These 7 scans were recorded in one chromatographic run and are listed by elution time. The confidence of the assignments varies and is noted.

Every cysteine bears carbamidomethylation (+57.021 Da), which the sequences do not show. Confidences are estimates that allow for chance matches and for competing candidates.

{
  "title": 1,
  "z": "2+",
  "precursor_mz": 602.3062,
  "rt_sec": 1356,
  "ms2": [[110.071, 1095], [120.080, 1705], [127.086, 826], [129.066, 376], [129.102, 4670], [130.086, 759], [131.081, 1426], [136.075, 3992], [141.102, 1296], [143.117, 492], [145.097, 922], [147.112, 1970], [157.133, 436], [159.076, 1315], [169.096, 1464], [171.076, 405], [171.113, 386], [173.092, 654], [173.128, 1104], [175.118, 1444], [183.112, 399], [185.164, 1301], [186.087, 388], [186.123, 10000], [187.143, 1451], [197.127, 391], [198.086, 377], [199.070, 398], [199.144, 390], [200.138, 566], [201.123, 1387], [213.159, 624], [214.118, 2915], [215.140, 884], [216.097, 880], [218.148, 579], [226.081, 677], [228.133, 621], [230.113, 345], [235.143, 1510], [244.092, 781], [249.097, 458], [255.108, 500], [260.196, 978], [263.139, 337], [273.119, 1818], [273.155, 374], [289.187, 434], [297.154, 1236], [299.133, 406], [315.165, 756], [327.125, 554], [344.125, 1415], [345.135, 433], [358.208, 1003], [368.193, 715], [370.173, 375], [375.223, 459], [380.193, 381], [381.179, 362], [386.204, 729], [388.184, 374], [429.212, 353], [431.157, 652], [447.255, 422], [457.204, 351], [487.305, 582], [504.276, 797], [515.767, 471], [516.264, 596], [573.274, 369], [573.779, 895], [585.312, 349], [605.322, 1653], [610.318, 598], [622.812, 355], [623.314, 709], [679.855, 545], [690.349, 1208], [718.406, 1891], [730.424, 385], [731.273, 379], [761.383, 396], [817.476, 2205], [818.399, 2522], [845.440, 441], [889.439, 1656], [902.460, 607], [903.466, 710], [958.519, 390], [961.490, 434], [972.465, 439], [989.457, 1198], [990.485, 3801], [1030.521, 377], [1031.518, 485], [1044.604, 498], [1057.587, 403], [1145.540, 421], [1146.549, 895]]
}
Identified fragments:
  147.112 y1 +K
  260.196 y2 +I
  375.223 y3 +D
  690.349 y6 +SPM
  761.383 y7 +A
  818.399 y8 +G
  889.439 y9 +A
  990.485 y10 +T
  214.118 b2 +NV
  315.165 b3 +T
  386.204 b4 +A
  129.102 y1-18
  130.086 y1-17
  297.154 b3-18
  368.193 b4-18
  186.123 a2
  358.208 a4
  230.113 TAG internal
  344.125 PMD internal
  431.157 SPMD internal
Match: NVTAGASPMDIK
Est. probability: 99%
Other possibilities: none close
Calculated monoisotopic mass: 1202.5965 Da
Precursor error: +1.1 ppm
Apparently also in the isolation window: SAGGIVLTGSAAAK [z=2] - b2 159.076, b3 216.097, y2 218.148, b4 273.119, y3 289.187, y5 447.255, y6 504.276, y7 605.322, y8 718.406, y9 817.476, y12 1044.604

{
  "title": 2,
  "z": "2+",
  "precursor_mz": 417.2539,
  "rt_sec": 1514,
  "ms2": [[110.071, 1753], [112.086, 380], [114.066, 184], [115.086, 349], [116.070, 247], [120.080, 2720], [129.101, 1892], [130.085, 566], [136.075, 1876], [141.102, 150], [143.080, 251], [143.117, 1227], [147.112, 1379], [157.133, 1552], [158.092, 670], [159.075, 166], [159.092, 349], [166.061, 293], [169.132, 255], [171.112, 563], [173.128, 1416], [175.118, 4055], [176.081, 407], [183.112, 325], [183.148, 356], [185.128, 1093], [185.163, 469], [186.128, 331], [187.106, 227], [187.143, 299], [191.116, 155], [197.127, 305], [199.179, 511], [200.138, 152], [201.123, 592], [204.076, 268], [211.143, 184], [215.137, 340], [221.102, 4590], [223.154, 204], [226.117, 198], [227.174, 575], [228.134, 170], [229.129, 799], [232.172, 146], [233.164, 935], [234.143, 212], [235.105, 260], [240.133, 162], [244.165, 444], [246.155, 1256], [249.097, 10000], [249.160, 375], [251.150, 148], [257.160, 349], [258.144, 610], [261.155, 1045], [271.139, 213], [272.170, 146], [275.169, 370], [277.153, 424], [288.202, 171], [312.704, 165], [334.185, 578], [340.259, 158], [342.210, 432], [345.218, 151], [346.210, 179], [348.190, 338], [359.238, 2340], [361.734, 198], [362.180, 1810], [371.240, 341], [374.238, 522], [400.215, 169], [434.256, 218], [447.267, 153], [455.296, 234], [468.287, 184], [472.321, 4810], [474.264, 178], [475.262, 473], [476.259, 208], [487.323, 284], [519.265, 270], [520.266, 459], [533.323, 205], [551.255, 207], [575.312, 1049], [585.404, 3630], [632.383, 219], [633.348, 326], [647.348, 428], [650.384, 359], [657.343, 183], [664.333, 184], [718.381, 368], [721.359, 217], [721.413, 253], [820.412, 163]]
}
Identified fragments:
  175.118 y1 +R
  246.155 y2 +A
  359.238 y3 +L
  472.321 y4 +L
  585.404 y5 +L
  361.734 y6^2+ +H
  249.097 b2 +(-17.03)-QH
  362.180 b3 +L
  475.262 b4 +L
  158.092 y1-17
  229.129 y2-17
  342.210 y3-17
  455.296 y4-17
  221.102 a2
  334.185 a3
  447.267 a4
  157.133 LA-28 internal
  185.128 LA internal
  199.179 LL-28 internal
  223.154 HL-28 internal
  227.174 LL internal
  251.150 HL internal
  340.259 LLL internal
  110.071 imm. H
  112.086 imm. R-17
Match: (-17.03)-QHLLLAR
Est. probability: 50%
Other possibilities: (-17.03)-QHILLAR - 50%

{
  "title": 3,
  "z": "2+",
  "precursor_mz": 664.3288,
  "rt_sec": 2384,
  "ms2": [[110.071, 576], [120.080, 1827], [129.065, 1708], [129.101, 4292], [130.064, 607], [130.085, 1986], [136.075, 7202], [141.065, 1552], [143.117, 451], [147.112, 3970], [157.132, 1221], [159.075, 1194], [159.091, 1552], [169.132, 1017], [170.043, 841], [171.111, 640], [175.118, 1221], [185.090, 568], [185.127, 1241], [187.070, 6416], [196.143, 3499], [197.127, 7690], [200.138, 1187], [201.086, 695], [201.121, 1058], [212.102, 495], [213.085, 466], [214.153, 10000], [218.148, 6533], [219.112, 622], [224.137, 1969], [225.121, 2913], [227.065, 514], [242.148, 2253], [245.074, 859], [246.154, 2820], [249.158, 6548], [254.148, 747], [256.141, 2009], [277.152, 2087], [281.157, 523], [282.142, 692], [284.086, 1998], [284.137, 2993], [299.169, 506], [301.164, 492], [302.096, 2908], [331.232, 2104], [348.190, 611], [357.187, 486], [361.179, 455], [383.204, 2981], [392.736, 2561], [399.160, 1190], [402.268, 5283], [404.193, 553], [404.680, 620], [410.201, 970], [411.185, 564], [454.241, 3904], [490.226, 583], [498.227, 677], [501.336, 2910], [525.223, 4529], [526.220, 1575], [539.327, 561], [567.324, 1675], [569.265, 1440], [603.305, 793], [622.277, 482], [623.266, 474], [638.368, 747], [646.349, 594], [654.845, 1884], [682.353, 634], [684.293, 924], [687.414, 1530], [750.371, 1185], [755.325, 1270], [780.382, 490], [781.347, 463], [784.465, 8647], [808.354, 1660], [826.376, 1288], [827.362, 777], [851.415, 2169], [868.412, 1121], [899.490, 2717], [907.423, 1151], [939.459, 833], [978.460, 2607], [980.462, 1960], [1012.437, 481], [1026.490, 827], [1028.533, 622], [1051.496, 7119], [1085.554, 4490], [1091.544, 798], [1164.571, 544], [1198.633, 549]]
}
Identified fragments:
  175.118 y1 +R
  246.154 y2 +A
  361.179 y3 +D
  490.226 y4 +E
  603.305 y5 +L
  750.371 y6 +F
  851.415 y7 +T
  980.462 y8 +E
  1051.496 y9 +A
  1164.571 y10 +I
  277.152 b2 +YI
  348.190 b3 +A
  249.158 a2
  120.080 imm. F
  136.075 imm. Y
Match: YIAETFLEDAR
Est. probability: 99%
Other possibilities: none close
Calculated monoisotopic mass: 1326.6456 Da
Precursor error: -1.9 ppm
Apparently also in the isolation window: QLGEDPWVAIAK [z=2] - y1 147.112, y2 218.148, b2 242.148, b3 299.169, y3 331.232, y4 402.268, y5 501.336, y6 687.414, y7 784.465, y8 899.490, y9 1028.533, y10 1085.554, y11 1198.633

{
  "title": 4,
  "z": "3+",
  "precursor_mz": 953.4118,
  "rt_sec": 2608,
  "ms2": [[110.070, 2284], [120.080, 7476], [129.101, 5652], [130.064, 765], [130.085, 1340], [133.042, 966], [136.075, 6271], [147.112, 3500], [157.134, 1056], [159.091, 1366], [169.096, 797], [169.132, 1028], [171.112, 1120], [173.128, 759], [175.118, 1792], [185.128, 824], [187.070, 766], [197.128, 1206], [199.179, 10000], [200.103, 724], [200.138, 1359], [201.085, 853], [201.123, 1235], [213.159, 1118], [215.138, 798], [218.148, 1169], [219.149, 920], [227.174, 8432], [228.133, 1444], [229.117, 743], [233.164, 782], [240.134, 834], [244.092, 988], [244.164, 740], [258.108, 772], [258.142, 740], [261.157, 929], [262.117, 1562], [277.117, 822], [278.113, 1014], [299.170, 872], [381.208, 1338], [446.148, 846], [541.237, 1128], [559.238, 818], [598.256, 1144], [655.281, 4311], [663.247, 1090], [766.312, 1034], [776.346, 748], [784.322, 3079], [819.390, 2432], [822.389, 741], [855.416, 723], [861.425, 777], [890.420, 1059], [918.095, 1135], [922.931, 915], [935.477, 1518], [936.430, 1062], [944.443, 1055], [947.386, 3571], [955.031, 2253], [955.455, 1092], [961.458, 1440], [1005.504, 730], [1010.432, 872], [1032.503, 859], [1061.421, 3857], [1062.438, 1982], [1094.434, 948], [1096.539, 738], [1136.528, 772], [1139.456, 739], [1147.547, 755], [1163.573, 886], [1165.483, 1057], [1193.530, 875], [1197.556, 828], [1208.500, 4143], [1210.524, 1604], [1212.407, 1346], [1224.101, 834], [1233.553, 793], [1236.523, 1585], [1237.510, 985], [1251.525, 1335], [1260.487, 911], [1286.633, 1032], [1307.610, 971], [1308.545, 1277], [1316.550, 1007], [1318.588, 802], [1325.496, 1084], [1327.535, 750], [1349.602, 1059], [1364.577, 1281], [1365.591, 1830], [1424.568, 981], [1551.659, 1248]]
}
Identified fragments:
  147.112 y1 +K
  218.148 y2 +A
  381.208 y3 +Y
  541.237 y4 +C
  598.256 y5 +G
  655.281 y6 +G
  784.322 y7 +E
  947.386 y8 +Y
  1061.421 y9 +N
  1208.500 y10 +F
  1364.577 y12 +GV
  1316.550 y23^2+
  227.174 b2 +LL
  1136.528 b10
  1365.591 b12 +DN
  1551.659 b14 +EG
  776.346 b14^2+
  129.101 y1-18
  130.085 y1-17
  200.138 y2-18
  201.123 y2-17
  766.312 y7-18
  1233.553 b11-18
  199.179 a2
  171.112 IG internal
  187.070 EG internal
  244.092 NE internal
  262.117 FN internal
  278.113 NY internal
  110.070 imm. H
  120.080 imm. F
  133.042 imm. C(cam)
  136.075 imm. Y
  159.091 imm. W
Match: LLIGDDEHGWDNEGVFNYEGGCYAK
Est. probability: 99%
Other possibilities: none close
Calculated monoisotopic mass: 2857.2290 Da
Precursor error: -5.4 ppm

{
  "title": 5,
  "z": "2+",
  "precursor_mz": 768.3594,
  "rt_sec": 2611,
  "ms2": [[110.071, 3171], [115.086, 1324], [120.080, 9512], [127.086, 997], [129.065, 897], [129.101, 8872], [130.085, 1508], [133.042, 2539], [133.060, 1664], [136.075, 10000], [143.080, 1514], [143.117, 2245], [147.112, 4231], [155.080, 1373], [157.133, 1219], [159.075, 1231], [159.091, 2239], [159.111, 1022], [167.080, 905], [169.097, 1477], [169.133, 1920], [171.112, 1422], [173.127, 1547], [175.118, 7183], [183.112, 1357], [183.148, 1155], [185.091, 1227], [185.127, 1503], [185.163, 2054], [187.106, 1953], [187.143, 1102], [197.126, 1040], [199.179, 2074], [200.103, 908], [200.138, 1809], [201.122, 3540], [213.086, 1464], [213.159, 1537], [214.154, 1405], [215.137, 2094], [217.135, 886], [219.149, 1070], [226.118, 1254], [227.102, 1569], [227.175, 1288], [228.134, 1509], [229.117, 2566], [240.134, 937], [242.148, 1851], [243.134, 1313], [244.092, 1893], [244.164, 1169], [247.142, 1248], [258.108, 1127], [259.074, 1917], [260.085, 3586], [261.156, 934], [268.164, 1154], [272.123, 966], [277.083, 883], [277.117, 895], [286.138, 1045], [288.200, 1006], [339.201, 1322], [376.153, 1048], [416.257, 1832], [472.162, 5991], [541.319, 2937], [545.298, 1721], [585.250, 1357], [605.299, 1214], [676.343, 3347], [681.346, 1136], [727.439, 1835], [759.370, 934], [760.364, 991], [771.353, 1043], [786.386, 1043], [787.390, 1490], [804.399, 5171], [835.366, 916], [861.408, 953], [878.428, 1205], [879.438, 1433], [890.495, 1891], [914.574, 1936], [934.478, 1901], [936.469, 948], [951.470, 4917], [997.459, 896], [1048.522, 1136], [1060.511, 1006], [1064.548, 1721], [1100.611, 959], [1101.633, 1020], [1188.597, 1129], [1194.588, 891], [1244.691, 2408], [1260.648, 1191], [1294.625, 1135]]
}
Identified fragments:
  175.118 y1 +R
  288.200 y2 +I
  416.257 y3 +Q
  545.298 y4 +E
  676.343 y5 +M
  804.399 y6 +Q
  951.470 y7 +F
  1064.548 y8 +L
  213.086 b2 +(-17.03)-QT
  472.162 b5 +SGD
  585.250 b6 +L
  786.386 y6-18
  185.091 a2
  272.123 a3
  260.085 SGD internal
  286.138 GDL internal
  120.080 imm. F
Match: (-17.03)-QTSGDLFQMEQIR
Est. probability: 99%
Other possibilities: none close
Calculated monoisotopic mass: 1534.7086 Da
Precursor error: -2.8 ppm

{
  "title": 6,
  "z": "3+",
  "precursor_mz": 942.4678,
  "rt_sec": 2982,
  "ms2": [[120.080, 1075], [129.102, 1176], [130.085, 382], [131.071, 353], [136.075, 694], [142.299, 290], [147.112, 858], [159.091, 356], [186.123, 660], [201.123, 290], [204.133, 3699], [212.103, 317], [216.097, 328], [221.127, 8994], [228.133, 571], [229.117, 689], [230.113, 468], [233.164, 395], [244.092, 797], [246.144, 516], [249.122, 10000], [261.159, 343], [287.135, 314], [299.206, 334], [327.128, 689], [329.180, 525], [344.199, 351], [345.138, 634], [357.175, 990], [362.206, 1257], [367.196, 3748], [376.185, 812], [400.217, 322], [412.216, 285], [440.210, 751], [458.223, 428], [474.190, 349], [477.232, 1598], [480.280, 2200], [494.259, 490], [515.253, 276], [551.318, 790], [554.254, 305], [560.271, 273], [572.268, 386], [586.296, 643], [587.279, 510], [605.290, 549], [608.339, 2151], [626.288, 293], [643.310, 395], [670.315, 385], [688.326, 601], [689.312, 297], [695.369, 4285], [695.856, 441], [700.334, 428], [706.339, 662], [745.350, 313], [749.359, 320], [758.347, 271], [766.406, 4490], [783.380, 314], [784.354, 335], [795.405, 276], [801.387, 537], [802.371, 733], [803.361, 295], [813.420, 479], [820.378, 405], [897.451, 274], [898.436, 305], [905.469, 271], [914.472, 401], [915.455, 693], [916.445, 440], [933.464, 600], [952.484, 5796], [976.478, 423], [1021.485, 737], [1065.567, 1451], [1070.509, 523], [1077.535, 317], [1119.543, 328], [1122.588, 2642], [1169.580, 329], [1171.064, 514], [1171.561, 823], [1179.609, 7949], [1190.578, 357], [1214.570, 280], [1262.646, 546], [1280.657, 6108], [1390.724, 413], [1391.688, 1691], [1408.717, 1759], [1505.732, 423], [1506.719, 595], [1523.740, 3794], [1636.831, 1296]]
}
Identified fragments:
  1070.509 y9
  1169.580 y10 +V
  1021.485 y17^2+
  1171.064 y20^2+ +PTT
  1214.570 y21^2+ +S
  228.133 b3 +LGG
  766.406 b9-18
  120.080 imm. F
  136.075 imm. Y
  1171.561 y20^2+ iso1
Match: LGGVASPTTPEEFQELVTSESEKYAR
Est. probability: 60%
Other possibilities: none close
Apparently also in the isolation window: TFLDQTGGLWASGALYGK [z=2] - y1 147.112, y2 204.133, b2 249.122, b3 362.206, y3 367.196, b4 477.232, y4 480.280, y5 551.318, b5 605.290, y6 608.339, y7 695.369, b6 706.339, b8 820.378, b9 933.464, y9 952.484, y10 1065.567, b10 1119.543, y11 1122.588, y12 1179.609, b11 1190.578, y13 1280.657, y14 1408.717, y15 1523.740, y16 1636.831

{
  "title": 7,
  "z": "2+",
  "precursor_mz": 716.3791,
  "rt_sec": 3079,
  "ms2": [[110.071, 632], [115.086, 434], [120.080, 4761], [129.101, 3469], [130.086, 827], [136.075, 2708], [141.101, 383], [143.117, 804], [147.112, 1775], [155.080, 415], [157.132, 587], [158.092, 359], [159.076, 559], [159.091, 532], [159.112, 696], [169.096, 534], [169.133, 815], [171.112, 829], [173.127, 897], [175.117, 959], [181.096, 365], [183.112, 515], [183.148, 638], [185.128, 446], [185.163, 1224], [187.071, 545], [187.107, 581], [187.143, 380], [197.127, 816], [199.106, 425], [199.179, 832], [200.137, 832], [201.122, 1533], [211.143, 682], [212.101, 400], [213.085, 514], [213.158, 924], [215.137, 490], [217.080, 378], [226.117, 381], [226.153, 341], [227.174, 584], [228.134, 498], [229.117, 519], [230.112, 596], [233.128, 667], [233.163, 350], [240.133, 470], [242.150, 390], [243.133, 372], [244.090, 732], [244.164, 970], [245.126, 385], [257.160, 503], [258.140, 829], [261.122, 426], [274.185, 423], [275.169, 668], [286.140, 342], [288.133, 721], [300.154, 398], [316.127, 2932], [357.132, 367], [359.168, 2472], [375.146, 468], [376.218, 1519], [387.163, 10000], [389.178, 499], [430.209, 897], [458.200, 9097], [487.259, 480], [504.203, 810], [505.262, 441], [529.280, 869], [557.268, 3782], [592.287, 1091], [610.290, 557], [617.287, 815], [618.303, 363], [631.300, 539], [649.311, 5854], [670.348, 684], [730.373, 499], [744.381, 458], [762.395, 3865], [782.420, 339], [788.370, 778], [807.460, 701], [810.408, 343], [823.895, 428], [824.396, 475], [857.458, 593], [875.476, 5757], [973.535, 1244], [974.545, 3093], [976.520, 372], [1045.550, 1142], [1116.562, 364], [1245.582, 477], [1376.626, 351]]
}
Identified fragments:
  147.112 y1 +K
  275.169 y2 +Q
  376.218 y3 +T
  505.262 y4 +E
  592.287 y5 +S
  649.311 y6 +G
  762.395 y7 +L
  875.476 y8 +L
  974.545 y9 +V
  316.127 b3 +(-17.03)-QGF
  387.163 b4 +A
  458.200 b5 +A
  557.268 b6 +V
  670.348 b7 +L
  129.101 y1-18
  130.086 y1-17
  257.160 y2-18
  258.140 y2-17
  631.300 y6-18
  744.381 y7-18
  857.458 y8-18
  288.133 a3
  359.168 a4
  143.117 AV-28 internal
  171.112 AV internal
  185.163 VL-28 internal
  199.179 LL-28 internal
  212.101 TQ-18 internal
  213.158 VL internal
  217.080 SE internal
  227.174 LL internal
  230.112 TQ internal
  242.150 AAV internal
  375.146 GSET internal
  120.080 imm. F
Match: (-17.03)-QGFAAVLLGSETQK
Est. probability: 99%
Other possibilities: none close
Calculated monoisotopic mass: 1430.7405 Da
Precursor error: +2.2 ppm

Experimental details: Protease for the digest: trypsin. Measured on Orbitrap Exploris 480 (HCD).